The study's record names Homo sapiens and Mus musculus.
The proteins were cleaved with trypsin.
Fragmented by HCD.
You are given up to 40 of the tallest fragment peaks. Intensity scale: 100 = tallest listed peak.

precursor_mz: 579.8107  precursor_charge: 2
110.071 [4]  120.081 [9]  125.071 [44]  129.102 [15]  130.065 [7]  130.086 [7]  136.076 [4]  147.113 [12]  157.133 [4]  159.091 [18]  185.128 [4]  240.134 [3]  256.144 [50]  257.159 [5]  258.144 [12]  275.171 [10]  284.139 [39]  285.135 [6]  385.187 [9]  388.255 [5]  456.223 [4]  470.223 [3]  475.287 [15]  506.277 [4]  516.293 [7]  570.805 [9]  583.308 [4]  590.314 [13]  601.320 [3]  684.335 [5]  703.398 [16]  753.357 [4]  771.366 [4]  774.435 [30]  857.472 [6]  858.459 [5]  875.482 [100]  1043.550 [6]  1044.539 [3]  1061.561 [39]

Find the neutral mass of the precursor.
It is 1157.607 Da, since (m/z − 1.00728) × 2 gives that value.

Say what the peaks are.
875.482 y8 | 256.144 a2 | 284.139 b2 | 1061.561 y9 | 774.435 y7 | 159.091 imm W | 703.398 y6 | 475.287 y4 | 129.102 y1-H2O | 590.314 y5 | 147.113 y1 | 258.144 y2-NH3 | 275.171 y2 | 570.805 p-H2O^2+ | 385.187 b3 | 130.086 y1-NH3 | 1043.550 y9-H2O | 857.472 y8-H2O | 257.159 y2-H2O | 684.335 b6 | 388.255 y3 | 858.459 y8-NH3 | 753.357 b7-H2O | 185.128 int(AL) | 771.366 b7 | 456.223 b4 | 157.133 int(AL-CO) | 1044.539 y9-NH3

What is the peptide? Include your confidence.
PWTALDSLQK
Reliability: very high, 99%

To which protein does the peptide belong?
Cytoplasmic dynein 1 light intermediate chain 1 (DYNC1LI1, Q9Y6G9, Homo sapiens), residues 155 to 164 (other genes whose proteins hold it: 1).

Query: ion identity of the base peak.
The ion at m/z 875.482 is y8, corresponding to the last 8 residues (TALDSLQK), charge 1+.

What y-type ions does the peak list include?
y1, y2, y3, y4, y5, y6, y7, y8 and y9.

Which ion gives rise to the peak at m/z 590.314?
Peak m/z 590.314 -> y5: the last 5 residues (DSLQK), charge 1+.